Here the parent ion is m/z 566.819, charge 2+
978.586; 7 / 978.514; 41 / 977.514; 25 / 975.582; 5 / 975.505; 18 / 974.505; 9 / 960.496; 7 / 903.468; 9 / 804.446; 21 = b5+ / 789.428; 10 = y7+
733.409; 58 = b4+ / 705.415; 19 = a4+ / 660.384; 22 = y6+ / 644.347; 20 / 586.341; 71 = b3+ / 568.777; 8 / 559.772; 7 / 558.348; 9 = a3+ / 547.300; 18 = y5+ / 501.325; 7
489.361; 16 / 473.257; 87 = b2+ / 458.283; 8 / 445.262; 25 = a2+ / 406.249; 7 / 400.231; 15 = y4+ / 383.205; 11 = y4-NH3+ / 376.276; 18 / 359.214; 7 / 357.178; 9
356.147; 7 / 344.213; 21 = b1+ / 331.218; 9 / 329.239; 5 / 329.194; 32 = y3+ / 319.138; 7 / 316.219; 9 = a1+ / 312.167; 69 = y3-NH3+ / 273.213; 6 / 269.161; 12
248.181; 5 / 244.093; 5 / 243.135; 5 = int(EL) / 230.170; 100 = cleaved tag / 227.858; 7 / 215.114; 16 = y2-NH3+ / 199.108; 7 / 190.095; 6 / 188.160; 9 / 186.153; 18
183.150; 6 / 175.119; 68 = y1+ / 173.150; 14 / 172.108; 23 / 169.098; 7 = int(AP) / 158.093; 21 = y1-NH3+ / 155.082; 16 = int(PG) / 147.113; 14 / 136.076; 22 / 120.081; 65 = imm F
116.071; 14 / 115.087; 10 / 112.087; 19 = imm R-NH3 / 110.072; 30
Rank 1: [TMT6plex]-NELFAPGR 0.99
Molecular formula: C48[13C]4H82N13[15N]O14
Calculated mass: 1131.6239 Da
Explained intensity: 64%
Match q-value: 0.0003
Species: Drosophila melanogaster
Neutral mass: 1131.623 Da

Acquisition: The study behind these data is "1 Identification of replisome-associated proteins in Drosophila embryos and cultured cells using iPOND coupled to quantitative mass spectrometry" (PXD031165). This sample is of Drosophila melanogaster origin. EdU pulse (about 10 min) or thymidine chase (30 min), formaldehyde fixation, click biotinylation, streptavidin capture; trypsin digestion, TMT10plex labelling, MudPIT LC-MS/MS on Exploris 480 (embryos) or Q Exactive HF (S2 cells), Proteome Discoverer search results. Recorded for this sample: extract: iPOND streptavidin pull-down of EdU-labelled nascent chromatin; multiplexed conditions: EdU pulse and thymidine chase replicates. The digesting enzyme was trypsin. Note that fragmentation was by HCD.